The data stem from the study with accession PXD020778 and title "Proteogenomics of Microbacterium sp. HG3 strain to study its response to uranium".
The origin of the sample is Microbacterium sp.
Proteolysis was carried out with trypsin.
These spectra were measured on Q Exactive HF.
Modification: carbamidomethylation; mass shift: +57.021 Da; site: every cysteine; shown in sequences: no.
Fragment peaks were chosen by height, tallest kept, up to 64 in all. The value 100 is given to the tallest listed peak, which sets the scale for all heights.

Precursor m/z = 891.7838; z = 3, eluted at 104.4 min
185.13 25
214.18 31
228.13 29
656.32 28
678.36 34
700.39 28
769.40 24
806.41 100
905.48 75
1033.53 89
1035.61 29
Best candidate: IAEDLQVITQEGDEVQVQFGDLAR
Certainty: 0.90
Modifications: none
Share of listed intensity explained: 76%
Bonds covered: 6 of 23
Residues whose order the peaks leave open: I1-A2, E3-V7, I8-V15, F19-R24
Annotated peaks:
185.13 25 b2
214.18 31 n/a
228.13 29 internal-QV
656.32 28 n/a
678.36 34 y6
700.39 28 n/a
769.40 24 b7
806.41 100 y7
905.48 75 y8
1033.53 89 y9
1035.61 29 n/a